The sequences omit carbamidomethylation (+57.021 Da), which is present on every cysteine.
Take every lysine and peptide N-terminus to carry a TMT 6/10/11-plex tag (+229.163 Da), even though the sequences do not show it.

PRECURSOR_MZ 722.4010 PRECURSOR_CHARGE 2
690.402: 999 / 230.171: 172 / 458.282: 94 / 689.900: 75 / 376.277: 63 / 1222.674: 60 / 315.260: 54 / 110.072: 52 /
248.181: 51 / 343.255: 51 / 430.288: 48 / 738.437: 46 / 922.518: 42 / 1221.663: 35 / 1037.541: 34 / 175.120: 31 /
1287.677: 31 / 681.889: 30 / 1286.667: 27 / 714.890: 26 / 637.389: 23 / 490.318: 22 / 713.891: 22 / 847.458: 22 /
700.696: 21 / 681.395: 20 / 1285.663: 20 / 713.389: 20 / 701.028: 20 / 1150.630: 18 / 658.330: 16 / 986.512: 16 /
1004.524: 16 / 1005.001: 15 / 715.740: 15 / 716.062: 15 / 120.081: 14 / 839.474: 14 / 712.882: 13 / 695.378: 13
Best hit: IDM[+15.9949]TTFNK [99%]
Modifications: oxidation on M3
Elemental formula: C58[13C]8H108N12[15N]2O19S
Calculated monoisotopic mass: 1442.7845 Da
Precursor mass error: +2.0 ppm
Intensity explained: 72%
Cleavages seen: 6 of 7
Protein match: Protein delta homolog 1 (Dlk1, O70534)
Position in protein: 369-376
Species: Rattus norvegicus
Neutral mass: 1442.787 Da
Peaks accounted for:
690.402: 999 <precursor-CH4SO++> / 230.171: 172 <cleaved tag> / 458.282: 94 <b2> / 689.900: 75 <none> / 376.277: 63 <y1> / 1222.674: 60 <none> / 315.260: 54 <a1> / 110.072: 52 <none> /
248.181: 51 <none> / 343.255: 51 <b1> / 430.288: 48 <a2> / 738.437: 46 <y4> / 922.518: 42 <y6-CH4SO> / 1221.663: 35 <none> / 1037.541: 34 <none> / 175.120: 31 <none> /
1287.677: 31 <none> / 681.889: 30 <none> / 1286.667: 27 <none> / 714.890: 26 <none> / 637.389: 23 <y3> / 490.318: 22 <y2> / 713.891: 22 <precursor-NH3++> / 847.458: 22 <none> /
700.696: 21 <none> / 681.395: 20 <none> / 1285.663: 20 <none> / 713.389: 20 <precursor-H2O++> / 701.028: 20 <none> / 1150.630: 18 <none> / 658.330: 16 <none> / 986.512: 16 <y6> /
1004.524: 16 <b7-CH4SO> / 1005.001: 15 <none> / 715.740: 15 <none> / 716.062: 15 <none> / 120.081: 14 <F immonium> / 839.474: 14 <none> / 712.882: 13 <none> / 695.378: 13 <none>

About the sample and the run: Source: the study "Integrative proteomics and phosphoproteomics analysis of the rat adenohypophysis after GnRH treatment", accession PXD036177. The sample was sourced from Rattus norvegicus. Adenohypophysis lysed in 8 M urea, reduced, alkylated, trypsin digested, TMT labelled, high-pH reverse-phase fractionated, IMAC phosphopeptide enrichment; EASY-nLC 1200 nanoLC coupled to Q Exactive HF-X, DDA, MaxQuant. Protease: trypsin. Note that fragmentation was by HCD.